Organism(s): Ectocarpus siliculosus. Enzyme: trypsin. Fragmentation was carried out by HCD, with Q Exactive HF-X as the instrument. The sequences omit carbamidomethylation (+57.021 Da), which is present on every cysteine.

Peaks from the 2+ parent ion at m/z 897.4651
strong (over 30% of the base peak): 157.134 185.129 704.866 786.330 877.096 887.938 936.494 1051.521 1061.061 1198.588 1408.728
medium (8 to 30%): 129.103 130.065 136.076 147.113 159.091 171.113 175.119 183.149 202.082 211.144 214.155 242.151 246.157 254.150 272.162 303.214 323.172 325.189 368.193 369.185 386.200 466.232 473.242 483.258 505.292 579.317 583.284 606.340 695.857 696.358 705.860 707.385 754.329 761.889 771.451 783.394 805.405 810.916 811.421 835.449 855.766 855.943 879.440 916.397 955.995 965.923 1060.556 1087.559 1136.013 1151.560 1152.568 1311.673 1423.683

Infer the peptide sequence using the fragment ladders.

Precursor (2+) at m/z 897.4651: neutral mass 1792.916 Da.

Take water plus a proton (19.018) as the start and read the y series from the C-terminus:
y1 147.113: +128.095 = K
y2 303.214: +156.101 = R
y4 505.292: +202.078 = a gap, perhaps A + M, or D + S, or T + T
y5 606.340: +101.048 = T
y6 707.385: +101.045 = T
y7 835.449: +128.064 = Q
y8 936.494: +101.045 = T
y9 1051.521: +115.027 = D
y10 1198.588: +147.067 = F
y11 1311.673: +113.085 = L/I
y12 1408.728: +97.055 = P
Interval from the last y ion to the full peptide (MH+): 385.19 = unidentified residues

In the b series, reading runs from the N-terminus and begins at a proton (1.007):
b2 185.129: +184.122 = a gap, perhaps A + L/I
b3 272.162: +87.033 = S
b4 386.200: +114.038 = N
b5 483.258: +97.058 = P

What the steps support is <gap 184.122>SNPLFDTQTT<gap 202.078>RK; they leave the rest open. Leu and Ile weigh the same, so both are written L.

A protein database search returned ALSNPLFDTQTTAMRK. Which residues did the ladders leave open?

The gap of 184.122 is AL, calculated 184.121.
The gap of 202.078 is AM, calculated 202.078.
Calculated mass 1792.914 Da; observed 1792.916 Da.

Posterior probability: 99%
Peak labels:
129.10 → y1-H2O
147.11 → y1
157.13 → a2
183.15 → PL-CO internal
185.13 → b2
202.08 → SN internal
211.14 → PL internal
254.15 → b3-H2O
272.16 → b3
303.21 → y2
325.19 → NPL internal
368.19 → b4-H2O
386.20 → b4
466.23 → b5-NH3
473.24 → PLFD internal
483.26 → b5
505.29 → y4
579.32 → b6-NH3
606.34 → y5
695.86 → y12-H2O^2
696.36 → y12-NH3^2
704.87 → y12^2
707.39 → y6
761.89 → y13^2
805.41 → y14^2
835.45 → y7
936.49 → y8
1051.52 → y9
1198.59 → y10
1311.67 → y11
1408.73 → y12